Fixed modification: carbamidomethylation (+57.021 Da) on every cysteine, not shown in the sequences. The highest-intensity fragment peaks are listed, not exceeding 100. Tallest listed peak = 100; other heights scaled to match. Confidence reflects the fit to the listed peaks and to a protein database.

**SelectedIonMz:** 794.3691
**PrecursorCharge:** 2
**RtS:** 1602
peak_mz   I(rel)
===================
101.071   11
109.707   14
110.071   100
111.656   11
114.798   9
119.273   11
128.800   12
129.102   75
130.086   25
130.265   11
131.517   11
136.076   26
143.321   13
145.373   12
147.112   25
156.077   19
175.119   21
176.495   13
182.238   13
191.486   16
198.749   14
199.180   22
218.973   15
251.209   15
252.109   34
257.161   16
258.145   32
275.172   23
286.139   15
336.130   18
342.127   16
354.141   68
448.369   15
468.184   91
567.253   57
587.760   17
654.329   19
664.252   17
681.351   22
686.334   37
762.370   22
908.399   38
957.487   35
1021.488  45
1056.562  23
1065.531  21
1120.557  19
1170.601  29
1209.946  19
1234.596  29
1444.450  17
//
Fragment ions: 147.11 y1; 275.17 y2; 908.40 y7; 1021.49 y8; 1120.56 y9; 1234.60 y10; 686.33 y11^2+; 354.14 b3; 468.18 b4; 567.25 b5; 129.10 y1-H2O; 130.09 y1-NH3; 257.16 y2-H2O; 258.15 y2-NH3; 957.49 y8-CH4SO; 1056.56 y9-CH4SO; 1170.60 y10-CH4SO; 654.33 y11-CH4SO^2+; 336.13 b3-H2O; 762.37 prec-CH4SO^2+; 252.11 internal-HN; 101.07 imm Q; 110.07 imm H
Top hit: TDHNVIDIM[Oxidation]EEQK - 0.99
Calculated monoisotopic mass: 1586.7246 Da
Error: -0.6 ppm
Explained intensity: 67%
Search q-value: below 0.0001
Protein: CTP synthase (pyrG, A0A2A6EDT4)
Residues: 411-423
Species: Prevotella intermedia
Stretches of unproven order: T1-D2, D7-E11

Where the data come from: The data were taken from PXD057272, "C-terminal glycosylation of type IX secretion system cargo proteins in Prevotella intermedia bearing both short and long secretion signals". The biological source of the sample is Prevotella intermedia ATCC 25611 = DSM 20706. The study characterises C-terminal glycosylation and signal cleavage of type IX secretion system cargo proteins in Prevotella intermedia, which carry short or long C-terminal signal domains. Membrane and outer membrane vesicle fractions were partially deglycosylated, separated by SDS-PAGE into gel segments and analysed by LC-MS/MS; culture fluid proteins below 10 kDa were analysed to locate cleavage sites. Sample details: strain: ATCC 25611; medium: brain-heart infusion and tryptic soy broth with hemin, vitamin K and cysteine; time: 24 h growth. The peptides result from digestion with trypsin. Recorded on Orbitrap Fusion Lumos.